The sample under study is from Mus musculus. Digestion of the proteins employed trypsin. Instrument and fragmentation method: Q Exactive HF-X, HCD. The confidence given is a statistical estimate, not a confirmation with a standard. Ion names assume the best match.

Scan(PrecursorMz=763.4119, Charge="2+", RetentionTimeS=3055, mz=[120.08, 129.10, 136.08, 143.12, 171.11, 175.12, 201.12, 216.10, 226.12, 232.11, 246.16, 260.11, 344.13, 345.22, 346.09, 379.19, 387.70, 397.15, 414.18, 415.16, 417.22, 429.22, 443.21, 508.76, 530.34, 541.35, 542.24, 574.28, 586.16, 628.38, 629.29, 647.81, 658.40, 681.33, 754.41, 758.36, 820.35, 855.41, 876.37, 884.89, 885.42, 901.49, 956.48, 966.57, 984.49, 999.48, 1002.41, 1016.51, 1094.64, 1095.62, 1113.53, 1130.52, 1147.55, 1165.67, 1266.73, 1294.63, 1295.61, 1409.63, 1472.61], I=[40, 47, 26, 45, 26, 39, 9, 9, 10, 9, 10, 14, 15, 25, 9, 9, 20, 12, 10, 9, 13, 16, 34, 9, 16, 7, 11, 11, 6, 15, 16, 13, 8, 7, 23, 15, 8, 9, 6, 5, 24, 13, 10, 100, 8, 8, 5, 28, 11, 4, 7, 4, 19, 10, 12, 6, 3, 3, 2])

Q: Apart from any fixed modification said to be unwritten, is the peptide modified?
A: None.

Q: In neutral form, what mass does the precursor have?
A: 1524.809 Da, obtained as 2 × (m/z − 1.00728).

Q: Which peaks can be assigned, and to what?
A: [(966.57, "y9"), (175.12, "y1"), (754.41, "parent-H2O^2"), (628.38, "y6"), (344.13, "b3-NH3"), (260.11, "b2"), (1266.73, "y12"), (542.24, "b5-H2O"), (1094.64, "y10"), (1165.67, "y11"), (414.18, "b4-H2O"), (232.11, "a2"), (415.16, "b4-NH3"), (541.35, "y5")]

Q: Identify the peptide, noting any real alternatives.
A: QMTAQPQLSGPVIR, probability 0.99
Likely co-fragmented peptide: VAPYRPDQQVEEDDDFMDENQGKGIR (4+, m/z 763.60): b2 171.11, y3 345.22, y5 530.34, y6 658.40, y8 901.49, y9 1016.51, y10 1147.55